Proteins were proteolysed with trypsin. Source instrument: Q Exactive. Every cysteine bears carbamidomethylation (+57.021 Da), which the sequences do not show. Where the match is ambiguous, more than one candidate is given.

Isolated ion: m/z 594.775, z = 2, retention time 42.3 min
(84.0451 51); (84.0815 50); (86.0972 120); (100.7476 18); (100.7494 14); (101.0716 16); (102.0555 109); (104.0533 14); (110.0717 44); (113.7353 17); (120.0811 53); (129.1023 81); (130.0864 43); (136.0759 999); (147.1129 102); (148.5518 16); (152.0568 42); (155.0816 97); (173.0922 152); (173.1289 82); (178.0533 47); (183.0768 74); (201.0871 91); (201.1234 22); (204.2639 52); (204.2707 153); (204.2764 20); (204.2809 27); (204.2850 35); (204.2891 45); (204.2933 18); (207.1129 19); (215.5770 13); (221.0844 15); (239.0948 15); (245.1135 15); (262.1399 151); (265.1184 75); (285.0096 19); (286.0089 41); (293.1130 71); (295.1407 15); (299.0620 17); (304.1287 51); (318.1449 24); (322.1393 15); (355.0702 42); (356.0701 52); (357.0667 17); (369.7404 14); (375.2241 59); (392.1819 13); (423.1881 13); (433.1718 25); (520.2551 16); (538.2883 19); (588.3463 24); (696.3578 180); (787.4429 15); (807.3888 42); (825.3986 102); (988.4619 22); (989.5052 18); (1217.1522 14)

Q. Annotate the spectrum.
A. {"y(1) +K": 147.1129, "y(2) +D": 262.1399, "y(3) +I": 375.2241, "y(4) +Y": 538.2883, "y(6) +GT": 696.3578, "y(7) +E": 825.3986, "y(8) +Y": 988.4619, "b(2) +EA": 201.0871, "y(1)-H2O": 129.1023, "y(1)-NH3": 130.0864, "y(2)-NH3": 245.1135, "y(7)-H2O": 807.3888, "b(2)-H2O": 183.0768, "a(1)": 102.0555, "a(2)": 173.0922, "int TY": 265.1184, "int YE": 293.1130, "int GTY-H2O": 304.1287, "int GTY": 322.1393, "int YID": 392.1819, "immonium E-H2O": 84.0451, "immonium K-NH3": 84.0815, "immonium L/I": 86.0972, "immonium Y": 136.0759}

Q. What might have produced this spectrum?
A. EAYEGTYIDK, 99%

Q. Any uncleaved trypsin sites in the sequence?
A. Missed cleavages: none.